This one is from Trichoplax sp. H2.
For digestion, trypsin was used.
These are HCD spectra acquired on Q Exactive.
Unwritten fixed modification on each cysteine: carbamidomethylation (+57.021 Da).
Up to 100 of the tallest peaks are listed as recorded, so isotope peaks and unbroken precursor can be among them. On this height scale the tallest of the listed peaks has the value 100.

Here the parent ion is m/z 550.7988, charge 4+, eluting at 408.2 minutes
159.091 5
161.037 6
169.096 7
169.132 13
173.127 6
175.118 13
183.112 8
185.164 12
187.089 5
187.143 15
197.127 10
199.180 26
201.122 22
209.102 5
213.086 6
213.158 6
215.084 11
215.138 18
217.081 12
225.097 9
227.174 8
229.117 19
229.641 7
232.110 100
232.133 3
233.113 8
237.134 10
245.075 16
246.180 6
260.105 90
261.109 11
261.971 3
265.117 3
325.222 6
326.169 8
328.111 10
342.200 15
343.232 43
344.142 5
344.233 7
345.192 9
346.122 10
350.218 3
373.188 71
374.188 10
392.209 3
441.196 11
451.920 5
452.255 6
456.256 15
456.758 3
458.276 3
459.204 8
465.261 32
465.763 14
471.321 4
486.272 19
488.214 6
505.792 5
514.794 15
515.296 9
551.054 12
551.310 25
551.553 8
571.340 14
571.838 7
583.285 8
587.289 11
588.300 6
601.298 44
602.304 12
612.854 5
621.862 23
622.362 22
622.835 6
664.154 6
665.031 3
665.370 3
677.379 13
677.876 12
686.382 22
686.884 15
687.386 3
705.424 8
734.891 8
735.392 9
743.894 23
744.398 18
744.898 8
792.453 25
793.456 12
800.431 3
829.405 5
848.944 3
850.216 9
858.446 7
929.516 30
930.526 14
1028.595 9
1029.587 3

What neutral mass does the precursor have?
2199.166 Da, which is the difference m/z − 1.00728 multiplied by 4.

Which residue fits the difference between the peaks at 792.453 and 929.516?
A residue mass of 137.059, that of histidine (H), matches the observed gap of 137.063.

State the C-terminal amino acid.
Lysine, written K.

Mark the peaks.
mz,ion
246.180,y2+
343.232,y3+
705.424,y6+
792.453,y7+
929.516,y8+
465.261,y8++
514.794,y9++
571.340,y10++
621.862,y11++
686.382,y12++
743.894,y13++
800.431,y14++
260.105,b2+
373.188,b3+
486.272,b4+
601.298,b5+
829.405,b7+
325.222,y3-H2O+
456.256,y8-H2O++
505.792,y9-H2O++
612.854,y11-H2O++
677.379,y12-H2O++
734.891,y13-H2O++
848.944,y15-H2O++
583.285,b5-H2O+
232.110,a2+
345.192,a3+
458.276,a4+
169.132,PV-CO internal
185.164,VI-CO internal
187.143,TL-CO internal
197.127,PV internal
199.180,II-CO internal
201.122,ID-CO internal
213.158,VI internal
215.138,TL internal
217.081,DE-CO internal
225.097,HS internal
227.174,II internal
229.117,ID internal
237.134,VH internal
245.075,DE internal
328.111,DET-H2O internal
342.200,IID internal
344.142,DLD internal
346.122,DET internal
350.218,LVH internal
459.204,LDET internal
233.113,a2+ M+1
261.109,b2+ M+1
344.233,y3+ M+1
374.188,b3+ M+1
456.758,y8-H2O++ M+1
465.763,y8++ M+1
515.296,y9++ M+1
571.838,y10++ M+1
602.304,b5+ M+1
622.362,y11++ M+1
677.876,y12-H2O++ M+1
686.884,y12++ M+1
687.386,y12++ M+2
735.392,y13-H2O++ M+1
744.398,y13++ M+1
744.898,y13++ M+2
793.456,y7+ M+1
930.526,y8+ M+1

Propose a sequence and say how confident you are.
CVIIDLDETLVHSSFKPVK
ID confidence: near certain

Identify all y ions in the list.
y2, y3, y6, y7, y8, y9, y10, y11, y12, y13 and y14.